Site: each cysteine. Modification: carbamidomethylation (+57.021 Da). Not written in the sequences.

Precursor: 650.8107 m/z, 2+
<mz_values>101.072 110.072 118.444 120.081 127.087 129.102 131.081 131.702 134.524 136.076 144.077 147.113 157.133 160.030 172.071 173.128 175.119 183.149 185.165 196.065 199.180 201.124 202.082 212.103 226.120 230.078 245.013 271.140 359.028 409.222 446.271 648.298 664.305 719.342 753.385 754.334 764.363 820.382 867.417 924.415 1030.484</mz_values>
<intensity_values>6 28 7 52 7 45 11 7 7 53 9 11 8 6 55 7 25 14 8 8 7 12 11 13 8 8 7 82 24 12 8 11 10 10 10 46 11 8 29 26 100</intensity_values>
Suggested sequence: NGVYISEESFR (0.99)
Modifications: none; Theoretical neutral mass: 1299.6095 Da; Precursor error: -2.1 ppm; Intensity explained: 58%; Protein: Kinesin-like protein KIF11 (Kif11, Q6P9P6); Position in protein: 395-405; Taxon: Mus musculus; Order taken from the database: N1-G2, S6-E8, S9-F10
Peak assignments:
* 120.081 = imm. F
* 136.076 = imm. Y
* 144.077 = a2
* 172.071 = b2
* 173.128 = int(IS-CO)
* 175.119 = y1
* 201.124 = int(IS)
* 271.140 = b3
* 409.222 = y3
* 754.334 = y6
* 867.417 = y7
* 1030.484 = y8

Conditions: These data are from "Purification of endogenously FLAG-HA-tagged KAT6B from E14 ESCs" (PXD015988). Taxon: Mus musculus. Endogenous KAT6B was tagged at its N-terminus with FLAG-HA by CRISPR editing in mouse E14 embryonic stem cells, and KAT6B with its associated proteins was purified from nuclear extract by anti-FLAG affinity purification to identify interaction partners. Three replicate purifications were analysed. Sample details: strain: E14 embryonic stem cells; material: nuclear extract; genotype: endogenous N-terminal FLAG-HA-tagged Kat6b; treatment: FLAG affinity purification, bait KAT6B; extract: anti-FLAG pull-down eluate, in-gel trypsin digest. For digestion, trypsin was used. Run on Orbitrap Fusion Lumos, fragmented with HCD.